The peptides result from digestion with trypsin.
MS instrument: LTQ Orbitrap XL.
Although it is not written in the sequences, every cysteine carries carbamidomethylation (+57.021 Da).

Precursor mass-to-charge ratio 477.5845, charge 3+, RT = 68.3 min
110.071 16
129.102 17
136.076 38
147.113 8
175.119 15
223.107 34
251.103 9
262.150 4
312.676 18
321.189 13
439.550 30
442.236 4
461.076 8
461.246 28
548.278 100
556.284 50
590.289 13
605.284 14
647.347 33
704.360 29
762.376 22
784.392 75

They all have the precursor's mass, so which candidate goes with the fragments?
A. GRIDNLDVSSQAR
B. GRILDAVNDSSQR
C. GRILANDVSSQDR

A fits best.

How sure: very high
Fragment ions: 548.278 is y5; 784.392 is b7; 556.284 is b5; 647.347 is y6; 461.246 is y4; 762.376 is y7; 175.119 is y1; 442.236 is b4